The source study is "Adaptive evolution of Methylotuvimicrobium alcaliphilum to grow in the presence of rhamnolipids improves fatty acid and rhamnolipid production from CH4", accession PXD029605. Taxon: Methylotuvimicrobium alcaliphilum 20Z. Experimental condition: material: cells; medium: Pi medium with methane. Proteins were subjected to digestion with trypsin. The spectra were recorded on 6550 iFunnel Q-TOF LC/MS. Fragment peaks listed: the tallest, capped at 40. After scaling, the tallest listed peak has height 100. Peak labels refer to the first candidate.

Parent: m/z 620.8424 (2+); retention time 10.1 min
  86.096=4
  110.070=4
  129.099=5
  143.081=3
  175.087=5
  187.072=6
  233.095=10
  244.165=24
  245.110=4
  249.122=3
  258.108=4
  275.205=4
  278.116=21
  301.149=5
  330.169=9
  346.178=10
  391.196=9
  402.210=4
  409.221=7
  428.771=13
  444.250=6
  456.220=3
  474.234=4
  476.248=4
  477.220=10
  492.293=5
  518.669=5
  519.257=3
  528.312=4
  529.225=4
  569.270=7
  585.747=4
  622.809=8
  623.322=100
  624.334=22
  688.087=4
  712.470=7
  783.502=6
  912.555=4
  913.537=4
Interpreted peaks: 275.205 = y(2); 712.470 = y(6); 783.502 = y(7); 912.555 = y(8); 492.293 = y(9)^2+; 187.072 = b(2); 258.108 = b(3); 529.225 = b(6); 86.096 = imm. L/I
Interpretation: ADAAEAPLLNKK
ID confidence: 90%
Modified residues: none; Formula: C54H93N15O18; Calculated monoisotopic mass: 1239.6823 Da; Error: -9.7 ppm; Explained intensity: 12%; Bonds covered: 6 of 11; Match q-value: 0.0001; Observed mass: 1239.670 Da